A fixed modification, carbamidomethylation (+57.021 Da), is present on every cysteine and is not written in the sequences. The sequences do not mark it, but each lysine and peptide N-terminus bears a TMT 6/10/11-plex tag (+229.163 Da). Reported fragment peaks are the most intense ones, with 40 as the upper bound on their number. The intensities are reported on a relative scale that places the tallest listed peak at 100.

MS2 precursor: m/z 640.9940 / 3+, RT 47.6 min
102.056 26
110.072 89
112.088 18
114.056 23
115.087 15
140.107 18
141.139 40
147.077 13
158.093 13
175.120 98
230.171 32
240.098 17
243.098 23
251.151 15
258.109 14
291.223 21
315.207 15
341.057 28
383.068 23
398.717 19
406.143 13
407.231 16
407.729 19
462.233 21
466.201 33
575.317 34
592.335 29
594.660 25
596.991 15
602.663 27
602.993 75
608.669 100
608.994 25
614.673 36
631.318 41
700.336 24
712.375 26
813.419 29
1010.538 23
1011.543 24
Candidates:
#1 RSRS(ph)DNALHLASER - 80%
#2 RS(ph)RSDNALHLASER - 5%
The site of the modification is ambiguous.
Protein match: Prickle-like protein 2 (Prickle2, Q80Y24)
Protein positions: 693-706
Measured neutral mass: 1919.960 Da
Fragment matches, taking the likeliest candidate: {"102.06": "immonium E", "110.07": "immonium H", "112.09": "immonium R-NH3", "158.09": "y1-NH3", "175.12": "y1", "230.17": "intact tag", "315.21": "b3 2+", "407.23": "b5-H3PO4 2+", "462.23": "y4", "575.32": "y5", "712.38": "y6", "1010.54": "y9", "1011.54": "y9 isotope"}

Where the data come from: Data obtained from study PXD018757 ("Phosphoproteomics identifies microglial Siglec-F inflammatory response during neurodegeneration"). Taxonomy: Mus musculus. Phosphoproteomics of mouse models of neurodegeneration (CK-p25, 5XFAD, Tau P301S) in hippocampus and cortex, compared with wild-type or control mice. TMT-multiplexed peptides were enriched for phosphotyrosine, MAPK/CDK substrate motifs or global phosphopeptides. The sample: method: TMT labelled, phosphopeptide enrichment, LC-MS/MS. Digestion was done with trypsin. Fragmentation type: HCD.